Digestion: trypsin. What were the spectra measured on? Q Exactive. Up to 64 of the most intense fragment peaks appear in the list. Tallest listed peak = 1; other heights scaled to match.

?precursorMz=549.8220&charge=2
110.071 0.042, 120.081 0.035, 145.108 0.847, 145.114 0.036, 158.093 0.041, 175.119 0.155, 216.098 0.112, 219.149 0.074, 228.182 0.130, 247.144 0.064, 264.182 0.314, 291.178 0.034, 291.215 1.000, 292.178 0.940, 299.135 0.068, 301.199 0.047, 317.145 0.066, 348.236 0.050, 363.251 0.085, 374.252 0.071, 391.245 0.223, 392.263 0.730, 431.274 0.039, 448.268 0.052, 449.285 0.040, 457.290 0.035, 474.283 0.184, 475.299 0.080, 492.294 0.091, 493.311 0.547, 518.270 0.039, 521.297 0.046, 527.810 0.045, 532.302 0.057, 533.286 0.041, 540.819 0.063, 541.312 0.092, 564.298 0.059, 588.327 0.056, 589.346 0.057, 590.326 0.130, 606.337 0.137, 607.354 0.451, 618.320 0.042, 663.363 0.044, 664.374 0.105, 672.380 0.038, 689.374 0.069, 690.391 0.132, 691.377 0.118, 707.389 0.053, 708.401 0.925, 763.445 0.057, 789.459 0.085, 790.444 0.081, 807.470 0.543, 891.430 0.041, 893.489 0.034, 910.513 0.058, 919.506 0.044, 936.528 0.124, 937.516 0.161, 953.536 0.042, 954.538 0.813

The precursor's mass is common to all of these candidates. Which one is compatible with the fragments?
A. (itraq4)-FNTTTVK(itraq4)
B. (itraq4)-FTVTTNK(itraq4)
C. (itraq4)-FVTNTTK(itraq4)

C; (itraq4)-FVTNTTK(itraq4). Matched b and y fragment ions: 3 for A, 5 for B and 11 for C.

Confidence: almost certain
Matched peaks:
mz,ion
291.215,y1
392.263,y2
493.311,y3
607.354,y4
708.401,y5
807.470,y6
292.178,b1
391.245,b2
492.294,b3
606.337,b4
707.389,b5
374.252,y2-18
475.299,y3-18
589.346,y4-18
590.326,y4-17
690.391,y5-18
691.377,y5-17
789.459,y6-18
790.444,y6-17
474.283,b3-18
588.327,b4-18
689.374,b5-18
264.182,a1
363.251,a2
540.819,parent-18^2+
541.312,parent-17^2+
216.098,internal-TN
299.135,internal-TNT-18
317.145,internal-TNT
120.081,imm F
145.108,tag ion